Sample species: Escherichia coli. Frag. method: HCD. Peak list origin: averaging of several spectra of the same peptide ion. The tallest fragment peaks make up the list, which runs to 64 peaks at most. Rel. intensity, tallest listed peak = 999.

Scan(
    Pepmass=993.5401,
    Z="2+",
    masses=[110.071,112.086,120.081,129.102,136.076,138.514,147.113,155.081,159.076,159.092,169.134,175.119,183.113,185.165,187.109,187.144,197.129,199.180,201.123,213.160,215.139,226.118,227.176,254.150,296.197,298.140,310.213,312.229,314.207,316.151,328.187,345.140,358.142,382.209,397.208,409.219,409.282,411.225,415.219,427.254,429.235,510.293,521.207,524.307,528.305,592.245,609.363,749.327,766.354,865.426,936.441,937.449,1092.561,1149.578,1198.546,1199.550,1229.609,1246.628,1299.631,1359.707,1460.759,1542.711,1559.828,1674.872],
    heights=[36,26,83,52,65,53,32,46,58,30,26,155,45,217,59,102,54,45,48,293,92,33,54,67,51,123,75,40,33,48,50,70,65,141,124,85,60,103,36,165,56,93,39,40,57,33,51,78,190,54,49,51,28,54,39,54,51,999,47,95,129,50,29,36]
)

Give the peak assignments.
[(175.119, "y(1)"), (409.219, "y(3)"), (766.354, "y(6)"), (865.426, "y(7)"), (1092.561, "y(9)"), (1149.578, "y(10)"), (1246.628, "y(11)"), (1359.707, "y(12)"), (1460.759, "y(13)"), (1559.828, "y(14)"), (1674.872, "y(15)"), (213.160, "b(2)"), (312.229, "b(3)"), (427.254, "b(4)"), (749.327, "y(6)-NH3"), (1229.609, "y(11)-NH3"), (609.363, "b(6)-H2O"), (185.165, "a(2)"), (155.081, "internal PG"), (169.134, "internal VP-CO"), (183.113, "internal VT-H2O"), (187.144, "internal TL-CO"), (197.129, "internal VP"), (201.123, "internal VT"), (215.139, "internal TL"), (254.150, "internal PGV"), (296.197, "internal VTL-H2O"), (298.140, "internal DVT-H2O"), (314.207, "internal VTL"), (316.151, "internal DVT"), (358.142, "internal PME"), (382.209, "internal PGVQ"), (415.219, "internal VDVT"), (429.235, "internal DVTL"), (521.207, "internal PMEY"), (592.245, "internal PMEYA"), (112.086, "R-NH3 immonium"), (136.076, "Y immonium")]

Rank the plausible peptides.
#1 LVVDVTLPGVQVPMEYAR (99%)

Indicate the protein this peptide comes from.
Stringent starvation protein B (sspB, P0AFZ3), residues 30 to 47.